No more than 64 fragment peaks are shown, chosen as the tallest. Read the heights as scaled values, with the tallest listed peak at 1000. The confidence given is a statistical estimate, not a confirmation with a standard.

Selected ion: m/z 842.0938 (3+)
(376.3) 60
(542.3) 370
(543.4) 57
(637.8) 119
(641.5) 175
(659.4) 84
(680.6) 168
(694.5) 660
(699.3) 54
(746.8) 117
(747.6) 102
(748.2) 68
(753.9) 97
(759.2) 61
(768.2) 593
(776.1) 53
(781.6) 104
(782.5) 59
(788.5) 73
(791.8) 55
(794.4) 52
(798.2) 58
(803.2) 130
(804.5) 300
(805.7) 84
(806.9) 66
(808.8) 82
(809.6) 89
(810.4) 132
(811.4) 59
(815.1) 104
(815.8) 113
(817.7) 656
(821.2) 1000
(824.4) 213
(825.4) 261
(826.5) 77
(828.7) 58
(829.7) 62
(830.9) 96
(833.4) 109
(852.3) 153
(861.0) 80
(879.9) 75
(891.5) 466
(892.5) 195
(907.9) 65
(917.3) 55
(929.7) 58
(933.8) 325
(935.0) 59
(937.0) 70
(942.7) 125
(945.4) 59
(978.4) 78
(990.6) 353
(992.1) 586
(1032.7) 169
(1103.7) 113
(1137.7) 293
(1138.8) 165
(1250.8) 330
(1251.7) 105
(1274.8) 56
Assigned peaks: 694.5 = b10(2+), 817.7 = b12(2+), 768.2 = b11(2+), 992.1 = b15(2+), 891.5 = y8, 542.3 = y5, 990.6 = y9, 1250.8 = b9, 933.8 = y16(2+), 804.5 = y7, 1137.7 = y10, 892.5 = y8 13C, 641.5 = y6, 1138.8 = y10 13C, 942.7 = b14(2+), 637.8 = y11(2+), 746.8 = y13(2+), 1103.7 = b8, 1251.7 = b9 13C, 659.4 = b4, 861.0 = b13(2+), 788.5 = b5, 543.4 = y5 13C, 1274.8 = y11
Top hit: (tmt)-TSAK(ac)EEDAFHFVSYVPVNGR
Confidence in the match: 99%
Mods: a TMT 6/10/11-plex tag on the N-terminus and acetylation on K4 | Chemical formula: C111[13C]4H171N28[15N]O35 | Theoretical neutral mass: 2523.2597 Da | Matched intensity: 58% | Cleavages seen: 11 of 19 | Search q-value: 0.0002 | Measured neutral mass: 2523.260 Da | Order not shown by the fragments: T1-K4, E6-D7, P16-R20

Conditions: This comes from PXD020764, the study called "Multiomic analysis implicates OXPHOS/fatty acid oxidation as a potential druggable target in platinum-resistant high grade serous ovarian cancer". Material from Homo sapiens was analysed. Conditions of this sample: material: cells; health: high grade serous ovarian cancer; extract: acetyl-lysine peptide enrichment (acetylome); multiplexed conditions: cell line pairs (platinum-sensitive and resistant), carboplatin 8 h, 24 h or vehicle, plus bridge channel. enzyme=trypsin. Setup: Orbitrap Fusion, CID. MS2 resolution: low (0.5 m/z tolerance).